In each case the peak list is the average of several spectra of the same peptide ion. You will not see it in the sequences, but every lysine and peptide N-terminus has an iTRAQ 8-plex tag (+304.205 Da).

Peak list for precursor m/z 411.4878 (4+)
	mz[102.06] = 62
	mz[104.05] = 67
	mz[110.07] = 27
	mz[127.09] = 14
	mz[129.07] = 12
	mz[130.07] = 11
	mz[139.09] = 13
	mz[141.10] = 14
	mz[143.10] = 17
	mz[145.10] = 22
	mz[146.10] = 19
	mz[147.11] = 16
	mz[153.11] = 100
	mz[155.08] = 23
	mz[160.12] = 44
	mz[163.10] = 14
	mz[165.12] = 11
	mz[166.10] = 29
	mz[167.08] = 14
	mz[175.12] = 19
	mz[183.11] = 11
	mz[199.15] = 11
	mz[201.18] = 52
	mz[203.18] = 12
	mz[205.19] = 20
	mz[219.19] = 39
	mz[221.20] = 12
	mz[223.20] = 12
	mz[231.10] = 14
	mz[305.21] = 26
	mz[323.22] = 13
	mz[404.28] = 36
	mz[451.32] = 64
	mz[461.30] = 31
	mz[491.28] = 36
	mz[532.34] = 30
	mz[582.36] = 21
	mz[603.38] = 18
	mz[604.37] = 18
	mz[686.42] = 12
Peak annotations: {"y1 +K": 451.32, "y2 +M": 582.36, "b1 +V": 404.28, "b2 +G": 461.30, "b3 +A": 532.34, "b4 +A": 603.38, "b5-H2O": 686.42, "Imm-E": 102.06, "Imm-M": 104.05, "cleaved tag": 305.21}
Assignment: VGAATEVEMK (0.99)
PTMs: only the fixed ones
Elemental formula: C57[13C]14H123N17[15N]2O22S
Theoretical neutral mass: 1641.9221 Da
Explained intensity: 35%
Cleavages seen: 6 of 9
Order taken from the database: T5-E8

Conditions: The specimen is from Escherichia coli. These are HCD spectra.